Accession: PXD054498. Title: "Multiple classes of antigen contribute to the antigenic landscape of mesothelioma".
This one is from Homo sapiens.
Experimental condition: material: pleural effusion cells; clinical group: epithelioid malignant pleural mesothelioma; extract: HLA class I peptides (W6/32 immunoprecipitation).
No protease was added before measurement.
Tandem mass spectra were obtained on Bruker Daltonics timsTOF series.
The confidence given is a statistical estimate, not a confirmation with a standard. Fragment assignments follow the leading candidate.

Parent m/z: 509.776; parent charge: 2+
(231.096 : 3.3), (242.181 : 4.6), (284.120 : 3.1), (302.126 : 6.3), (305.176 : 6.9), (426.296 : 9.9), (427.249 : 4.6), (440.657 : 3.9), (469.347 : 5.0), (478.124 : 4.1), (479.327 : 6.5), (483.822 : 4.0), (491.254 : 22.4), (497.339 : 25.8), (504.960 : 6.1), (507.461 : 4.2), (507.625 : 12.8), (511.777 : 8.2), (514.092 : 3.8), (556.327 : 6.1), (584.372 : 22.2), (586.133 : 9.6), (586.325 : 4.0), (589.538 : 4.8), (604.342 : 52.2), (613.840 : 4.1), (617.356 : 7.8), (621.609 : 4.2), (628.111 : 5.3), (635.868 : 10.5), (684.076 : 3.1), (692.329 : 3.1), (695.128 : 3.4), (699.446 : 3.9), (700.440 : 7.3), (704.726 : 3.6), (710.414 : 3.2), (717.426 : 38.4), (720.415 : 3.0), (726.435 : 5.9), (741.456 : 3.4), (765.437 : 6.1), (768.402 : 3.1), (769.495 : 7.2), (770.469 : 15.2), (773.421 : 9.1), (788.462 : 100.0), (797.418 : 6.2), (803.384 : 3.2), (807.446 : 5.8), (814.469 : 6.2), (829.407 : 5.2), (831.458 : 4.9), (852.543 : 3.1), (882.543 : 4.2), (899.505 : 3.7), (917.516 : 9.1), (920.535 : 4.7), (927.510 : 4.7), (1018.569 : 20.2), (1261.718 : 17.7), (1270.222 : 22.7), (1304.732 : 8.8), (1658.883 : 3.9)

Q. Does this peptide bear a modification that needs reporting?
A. Modifications to report: none.

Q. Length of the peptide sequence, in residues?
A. 9 residues long.

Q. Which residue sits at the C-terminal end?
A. Tryptophan (W).

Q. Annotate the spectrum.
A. y4 = 491.254; y5 +L = 604.342; y6 +I = 717.426; y7 +A = 788.462; y8 +E = 917.516; b2 +TE = 231.096; b3 +A = 302.126; b8 = 814.469; y5-H2O = 586.325; y7-H2O = 770.469; y8-H2O = 899.505; b3-H2O = 284.120; b7-NH3 = 710.414; b8-NH3 = 797.418; internal LK = 242.181; internal EAIL = 427.249

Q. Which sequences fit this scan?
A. TEAILKASW
Posterior probability: 0.99